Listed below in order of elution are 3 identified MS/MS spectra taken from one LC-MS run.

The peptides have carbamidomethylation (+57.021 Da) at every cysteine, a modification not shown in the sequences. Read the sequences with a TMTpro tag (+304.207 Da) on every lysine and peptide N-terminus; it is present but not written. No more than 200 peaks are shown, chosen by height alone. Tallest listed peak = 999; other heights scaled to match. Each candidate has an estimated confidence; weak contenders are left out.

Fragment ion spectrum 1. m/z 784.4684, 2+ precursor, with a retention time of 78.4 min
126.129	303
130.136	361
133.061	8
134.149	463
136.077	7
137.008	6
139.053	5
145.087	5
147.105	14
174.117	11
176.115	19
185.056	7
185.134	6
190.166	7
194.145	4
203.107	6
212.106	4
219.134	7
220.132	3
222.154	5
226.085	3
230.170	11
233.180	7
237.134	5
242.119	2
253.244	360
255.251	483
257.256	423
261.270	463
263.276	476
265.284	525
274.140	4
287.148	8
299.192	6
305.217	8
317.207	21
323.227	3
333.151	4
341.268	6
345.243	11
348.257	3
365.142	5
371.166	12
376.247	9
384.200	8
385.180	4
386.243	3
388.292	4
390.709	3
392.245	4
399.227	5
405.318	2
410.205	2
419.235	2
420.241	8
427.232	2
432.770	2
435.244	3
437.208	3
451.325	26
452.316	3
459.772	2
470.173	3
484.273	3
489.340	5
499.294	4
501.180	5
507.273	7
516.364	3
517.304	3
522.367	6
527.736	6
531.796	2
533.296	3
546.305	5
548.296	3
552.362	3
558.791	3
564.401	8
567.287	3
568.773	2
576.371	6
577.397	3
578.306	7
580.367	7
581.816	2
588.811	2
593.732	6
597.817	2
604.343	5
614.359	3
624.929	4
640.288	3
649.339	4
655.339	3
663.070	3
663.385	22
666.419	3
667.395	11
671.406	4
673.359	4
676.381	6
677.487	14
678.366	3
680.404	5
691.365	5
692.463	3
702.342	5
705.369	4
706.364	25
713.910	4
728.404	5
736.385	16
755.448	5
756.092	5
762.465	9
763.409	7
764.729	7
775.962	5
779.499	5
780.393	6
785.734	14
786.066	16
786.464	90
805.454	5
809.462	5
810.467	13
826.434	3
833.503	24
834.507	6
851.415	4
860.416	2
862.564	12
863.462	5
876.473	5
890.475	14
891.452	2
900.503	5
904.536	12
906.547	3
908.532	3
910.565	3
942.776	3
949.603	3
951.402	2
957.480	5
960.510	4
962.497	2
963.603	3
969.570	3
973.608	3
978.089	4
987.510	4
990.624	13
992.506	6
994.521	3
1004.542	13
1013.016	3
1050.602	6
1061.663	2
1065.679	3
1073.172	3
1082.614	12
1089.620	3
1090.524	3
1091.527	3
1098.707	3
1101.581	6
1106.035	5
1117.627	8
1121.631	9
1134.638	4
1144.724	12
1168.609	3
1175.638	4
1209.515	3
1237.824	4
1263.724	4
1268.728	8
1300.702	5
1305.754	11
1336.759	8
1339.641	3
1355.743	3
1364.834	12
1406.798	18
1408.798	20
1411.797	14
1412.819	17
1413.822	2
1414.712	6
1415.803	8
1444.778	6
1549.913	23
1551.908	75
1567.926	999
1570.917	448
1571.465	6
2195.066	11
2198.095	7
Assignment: DSAQGQLLK (0.90)
Fragment ions: prec+ (1567.926), reporter (134.149), reporter (130.136), reporter (126.129), y1+ (451.325), b4+ (706.364), y3+ (677.487), y6+ (990.624), b7+ (1004.542), y5+ (862.564), y2+ (564.401), b1+ (420.241), b8+ (1117.627), b3+ (578.306), b2+ (507.273), prec-NH3++ (775.962), b7-NH3+ (987.510), a1+ (392.245), y6-NH3+ (973.608), a8+ (1089.620), b6+ (891.452), y7+ (1061.663)

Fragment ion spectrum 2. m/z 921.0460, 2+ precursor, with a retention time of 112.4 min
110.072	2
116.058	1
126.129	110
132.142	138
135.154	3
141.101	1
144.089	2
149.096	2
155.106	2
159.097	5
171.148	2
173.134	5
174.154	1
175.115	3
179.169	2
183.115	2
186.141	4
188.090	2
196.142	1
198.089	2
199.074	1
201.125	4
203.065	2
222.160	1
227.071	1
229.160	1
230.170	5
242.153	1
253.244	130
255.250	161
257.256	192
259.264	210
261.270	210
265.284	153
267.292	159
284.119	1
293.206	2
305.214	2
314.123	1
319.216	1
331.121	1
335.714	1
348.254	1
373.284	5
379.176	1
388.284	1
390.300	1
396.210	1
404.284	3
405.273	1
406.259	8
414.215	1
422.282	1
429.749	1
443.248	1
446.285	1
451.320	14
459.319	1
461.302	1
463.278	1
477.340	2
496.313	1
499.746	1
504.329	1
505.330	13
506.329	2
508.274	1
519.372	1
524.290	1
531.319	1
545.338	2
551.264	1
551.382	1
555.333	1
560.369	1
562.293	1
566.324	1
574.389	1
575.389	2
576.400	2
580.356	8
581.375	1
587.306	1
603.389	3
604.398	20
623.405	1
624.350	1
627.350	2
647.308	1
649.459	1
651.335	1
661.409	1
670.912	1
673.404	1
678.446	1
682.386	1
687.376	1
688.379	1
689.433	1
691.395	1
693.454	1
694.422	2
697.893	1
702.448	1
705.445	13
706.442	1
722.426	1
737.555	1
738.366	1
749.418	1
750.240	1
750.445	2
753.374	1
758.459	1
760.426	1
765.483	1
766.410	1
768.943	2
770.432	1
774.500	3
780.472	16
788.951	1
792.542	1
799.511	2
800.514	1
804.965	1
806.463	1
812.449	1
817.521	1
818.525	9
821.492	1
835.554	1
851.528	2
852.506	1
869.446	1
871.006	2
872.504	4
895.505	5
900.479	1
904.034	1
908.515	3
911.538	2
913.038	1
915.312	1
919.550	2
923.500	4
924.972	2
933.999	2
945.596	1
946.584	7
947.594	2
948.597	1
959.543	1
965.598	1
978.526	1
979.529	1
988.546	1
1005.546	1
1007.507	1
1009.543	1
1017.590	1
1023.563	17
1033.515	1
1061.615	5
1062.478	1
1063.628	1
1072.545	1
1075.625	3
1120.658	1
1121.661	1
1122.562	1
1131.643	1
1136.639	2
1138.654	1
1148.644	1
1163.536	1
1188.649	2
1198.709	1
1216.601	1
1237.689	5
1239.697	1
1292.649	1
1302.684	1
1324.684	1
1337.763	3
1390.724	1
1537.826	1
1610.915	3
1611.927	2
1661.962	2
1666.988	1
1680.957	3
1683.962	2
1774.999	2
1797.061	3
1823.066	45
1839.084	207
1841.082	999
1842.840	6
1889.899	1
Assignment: TVVTLQDSLEK (0.90)
Fragment ions: prec+ (1841.082), reporter (132.142), reporter (126.129), b3+ (604.398), y6+ (1023.563), y4+ (780.472), y1+ (451.320), b4+ (705.445), b2+ (505.330), b5+ (818.525), b1+ (406.259), y2+ (580.356), b6+ (946.584), y5+ (895.505), b7+ (1061.615), y8+ (1237.689), reporter (135.154), b2+ isotope (506.329), y7+ (1136.639), a2+ (477.340), a3+ (576.400), cleaved tag (305.214), b6+ isotope (947.594), y6-H2O+ (1005.546), b8+ (1148.644), b6+ 2nd isotope (948.597), a8+ isotope (1121.661), a8+ (1120.658), b4+ isotope (706.442)

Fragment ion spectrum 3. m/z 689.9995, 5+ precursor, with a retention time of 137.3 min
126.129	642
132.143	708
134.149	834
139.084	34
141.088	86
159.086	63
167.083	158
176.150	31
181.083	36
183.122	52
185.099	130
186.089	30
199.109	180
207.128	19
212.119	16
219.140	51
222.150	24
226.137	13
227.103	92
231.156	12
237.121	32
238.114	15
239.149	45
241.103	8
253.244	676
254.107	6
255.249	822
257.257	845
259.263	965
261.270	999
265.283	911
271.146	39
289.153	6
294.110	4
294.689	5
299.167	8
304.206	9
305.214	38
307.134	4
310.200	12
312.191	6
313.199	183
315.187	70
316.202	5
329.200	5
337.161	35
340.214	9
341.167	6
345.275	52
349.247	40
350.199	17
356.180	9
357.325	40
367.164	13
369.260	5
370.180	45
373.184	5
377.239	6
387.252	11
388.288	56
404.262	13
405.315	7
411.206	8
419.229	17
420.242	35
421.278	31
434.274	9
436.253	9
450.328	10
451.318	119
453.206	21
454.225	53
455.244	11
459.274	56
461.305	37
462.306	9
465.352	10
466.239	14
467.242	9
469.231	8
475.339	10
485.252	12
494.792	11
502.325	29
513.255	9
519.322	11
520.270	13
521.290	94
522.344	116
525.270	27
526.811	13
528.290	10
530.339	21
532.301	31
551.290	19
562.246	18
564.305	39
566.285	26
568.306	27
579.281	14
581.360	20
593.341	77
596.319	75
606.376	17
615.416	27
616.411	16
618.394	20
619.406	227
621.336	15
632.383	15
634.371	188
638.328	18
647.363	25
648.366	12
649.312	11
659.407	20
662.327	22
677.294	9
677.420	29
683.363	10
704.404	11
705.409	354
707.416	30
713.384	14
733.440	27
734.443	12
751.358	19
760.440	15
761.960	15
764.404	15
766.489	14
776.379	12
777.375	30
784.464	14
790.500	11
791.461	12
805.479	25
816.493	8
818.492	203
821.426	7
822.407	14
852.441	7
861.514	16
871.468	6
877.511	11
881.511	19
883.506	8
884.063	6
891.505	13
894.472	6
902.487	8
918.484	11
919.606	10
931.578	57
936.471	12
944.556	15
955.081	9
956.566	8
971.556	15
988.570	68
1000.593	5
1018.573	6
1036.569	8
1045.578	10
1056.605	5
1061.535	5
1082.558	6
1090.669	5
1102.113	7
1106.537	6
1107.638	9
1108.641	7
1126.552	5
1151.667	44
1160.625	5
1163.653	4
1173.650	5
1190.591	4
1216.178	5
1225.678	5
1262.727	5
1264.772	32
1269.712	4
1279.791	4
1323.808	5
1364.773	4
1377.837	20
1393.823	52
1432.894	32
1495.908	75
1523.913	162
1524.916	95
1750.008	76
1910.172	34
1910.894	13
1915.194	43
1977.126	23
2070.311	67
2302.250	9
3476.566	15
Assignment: DTIALLCKPEPELNAAIPSANPAK (0.99)
Fragment ions: reporter (134.149), reporter (132.143), reporter (126.129), b4+ (705.409), y3+ (619.406), b5+ (818.492), b3+ (634.371), b8+ (1523.913), y1+ (451.318), b8+ isotope (1524.916), b2+ (521.290), b10+ (1750.008), a8+ (1495.908), y7+ (988.570), b6+ (931.578), cleaved tag (305.214), b1+ (420.242), y4+ (733.440), a3+ (606.376), y7-NH3+ (971.556), y6+ (891.505), y13-H2O++ (791.461), y4+ isotope (734.443), y7++ (494.792), a5+ (790.500), b13-NH3++ (1036.569), b14++ (1102.113), b18-NH3++ (1269.712)

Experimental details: The sample was taken from Cricetulus griseus. Conditions of this sample: run type: fraction series; strain: CHO-K1 GS; material: cells; extract: tryptic peptides, high pH reversed-phase fraction; fraction: fraction 3. Digestion of the proteins employed trypsin. Recorded on timsTOF Pro.